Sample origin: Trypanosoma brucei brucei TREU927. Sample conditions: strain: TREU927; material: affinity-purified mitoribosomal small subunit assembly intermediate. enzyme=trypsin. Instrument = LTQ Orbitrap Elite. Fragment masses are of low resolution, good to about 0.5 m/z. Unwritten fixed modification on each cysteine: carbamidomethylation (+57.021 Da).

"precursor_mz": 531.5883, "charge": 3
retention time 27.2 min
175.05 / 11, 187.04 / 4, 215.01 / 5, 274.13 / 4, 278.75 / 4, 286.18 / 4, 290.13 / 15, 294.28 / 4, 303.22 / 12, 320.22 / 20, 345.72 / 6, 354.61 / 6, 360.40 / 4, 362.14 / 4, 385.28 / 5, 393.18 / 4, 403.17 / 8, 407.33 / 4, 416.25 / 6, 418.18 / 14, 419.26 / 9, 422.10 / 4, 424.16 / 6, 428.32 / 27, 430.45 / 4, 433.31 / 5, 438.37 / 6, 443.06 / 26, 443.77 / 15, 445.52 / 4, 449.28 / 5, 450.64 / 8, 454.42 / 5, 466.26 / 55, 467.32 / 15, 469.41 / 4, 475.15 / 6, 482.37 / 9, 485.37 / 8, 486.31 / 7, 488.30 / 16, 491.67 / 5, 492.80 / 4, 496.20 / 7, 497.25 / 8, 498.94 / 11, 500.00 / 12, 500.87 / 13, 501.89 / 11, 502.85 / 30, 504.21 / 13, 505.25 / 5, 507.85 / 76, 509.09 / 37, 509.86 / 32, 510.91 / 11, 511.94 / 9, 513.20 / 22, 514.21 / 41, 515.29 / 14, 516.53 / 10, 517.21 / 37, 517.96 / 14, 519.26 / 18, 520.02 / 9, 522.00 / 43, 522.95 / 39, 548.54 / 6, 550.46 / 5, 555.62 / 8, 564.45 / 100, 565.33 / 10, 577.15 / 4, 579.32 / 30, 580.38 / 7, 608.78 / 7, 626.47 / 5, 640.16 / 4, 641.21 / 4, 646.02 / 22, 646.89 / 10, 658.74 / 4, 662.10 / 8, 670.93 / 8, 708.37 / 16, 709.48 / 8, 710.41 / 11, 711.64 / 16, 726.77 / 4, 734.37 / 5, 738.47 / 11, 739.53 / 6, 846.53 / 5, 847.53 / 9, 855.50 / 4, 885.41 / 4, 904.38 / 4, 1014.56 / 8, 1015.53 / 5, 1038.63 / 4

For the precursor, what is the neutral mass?
1591.743 Da = 3 × (m/z − 1.00728).

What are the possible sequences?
{"RPM[+15.9949]SSYFELYQR": "99%"}

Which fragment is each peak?
175.05 is y1, 303.22 is y2, 466.26 is y3, 579.32 is y4, 290.13 is y4^2, 708.37 is y5, 855.50 is y6, 428.32 is y6^2, 488.30 is b4, 738.47 is b6, 885.41 is b7, 1014.56 is b8, 507.85 is b8^2, 564.45 is b9^2, 646.02 is b10^2, 500.87 is y7-18^2, 498.94 is b8-18^2, 467.32 is y3 13C, 580.38 is y4 13C, 709.48 is y5 13C, 739.53 is b6 13C, 1015.53 is b8 13C

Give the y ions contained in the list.
y1, y2, y3, y4, y5 and y6.